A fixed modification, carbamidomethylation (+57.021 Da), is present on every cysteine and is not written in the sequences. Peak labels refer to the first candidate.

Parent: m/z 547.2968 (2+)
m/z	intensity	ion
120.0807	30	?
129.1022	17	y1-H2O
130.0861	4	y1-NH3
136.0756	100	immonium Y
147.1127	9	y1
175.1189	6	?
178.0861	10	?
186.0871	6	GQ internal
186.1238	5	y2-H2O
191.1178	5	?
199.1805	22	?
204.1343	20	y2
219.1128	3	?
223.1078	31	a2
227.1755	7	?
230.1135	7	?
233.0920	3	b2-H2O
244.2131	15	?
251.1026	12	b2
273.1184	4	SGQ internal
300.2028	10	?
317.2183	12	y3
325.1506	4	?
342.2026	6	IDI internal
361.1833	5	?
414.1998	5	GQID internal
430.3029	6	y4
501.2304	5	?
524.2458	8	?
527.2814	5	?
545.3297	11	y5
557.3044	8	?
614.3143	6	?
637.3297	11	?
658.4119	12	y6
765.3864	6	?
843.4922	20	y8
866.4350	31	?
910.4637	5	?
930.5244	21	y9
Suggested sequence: YSGQIDIIGK
Confidence: 99%
Other possibilities: none in contention
Chemical formula: C49H80N12O16 | Calculated mass: 1092.5815 Da | Organism: Entamoeba histolytica | Residues whose order the peaks leave open: G3-Q4
Apparently also in the isolation window: LITQLYGER/2 at m/z 546.81, with 175.12 (y1) | 227.18 (b2) | 361.18 (y3) | 524.25 (y4) | 637.33 (y5) | 765.39 (y6) | 866.44 (y7)

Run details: The sample originates from Entamoeba histolytica HM-1:IMSS. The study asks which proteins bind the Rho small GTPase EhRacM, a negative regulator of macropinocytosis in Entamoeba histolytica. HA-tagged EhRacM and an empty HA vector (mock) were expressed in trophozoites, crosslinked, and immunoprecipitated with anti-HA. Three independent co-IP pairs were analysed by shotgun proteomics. Experimental condition: strain: HM-1:IMSS; material: trophozoites; genotype: HA-EhRacM overexpression; treatment: DSP crosslinking; medium: BIS medium; extract: anti-HA co-immunoprecipitation eluate. Digested with trypsin. The data come from Orbitrap Fusion Lumos.